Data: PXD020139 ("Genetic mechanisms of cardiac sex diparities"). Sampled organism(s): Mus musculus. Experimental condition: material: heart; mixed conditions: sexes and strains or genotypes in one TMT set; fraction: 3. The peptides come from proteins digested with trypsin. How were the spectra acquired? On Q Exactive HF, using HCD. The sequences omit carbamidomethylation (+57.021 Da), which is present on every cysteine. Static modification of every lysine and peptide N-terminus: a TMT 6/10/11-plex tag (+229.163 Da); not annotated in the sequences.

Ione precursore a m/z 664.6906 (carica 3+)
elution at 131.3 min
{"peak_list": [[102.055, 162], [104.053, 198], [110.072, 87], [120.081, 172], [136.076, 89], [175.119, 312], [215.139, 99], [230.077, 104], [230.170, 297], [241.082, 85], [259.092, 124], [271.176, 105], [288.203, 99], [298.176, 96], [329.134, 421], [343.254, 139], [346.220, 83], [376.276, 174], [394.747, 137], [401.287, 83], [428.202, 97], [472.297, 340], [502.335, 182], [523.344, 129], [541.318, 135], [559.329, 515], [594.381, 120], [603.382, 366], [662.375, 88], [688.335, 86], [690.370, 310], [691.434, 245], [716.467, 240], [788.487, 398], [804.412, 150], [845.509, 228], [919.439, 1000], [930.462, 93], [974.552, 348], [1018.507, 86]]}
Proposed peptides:
1. LESMNDVEELTTLLR	0.99
PTMs: only the fixed ones | Monoisotopic mass: 1991.0448 Da | Matched intensity: 70% | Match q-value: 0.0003 | Source protein: Smoothelin (Smtn, Q921U8) | Species: Mus musculus
Peak identities: 919.439 = b6 | 559.329 = b3 | 603.382 = y5 | 974.552 = y8 | 472.297 = b2 | 175.119 = y1 | 690.370 = b4 | 230.170 = tag ion | 716.467 = y6 | 845.509 = y7 | 104.053 = imm M | 502.335 = y4 | 102.055 = imm E | 804.412 = b5 | 343.254 = b1 | 541.318 = b3-18 | 259.092 = internal EE | 271.176 = y2-17 | 230.077 = internal ND | 288.203 = y2 | 215.139 = internal LT | 662.375 = a4 | 1018.507 = b7 | 241.082 = internal EE-18 | 401.287 = y3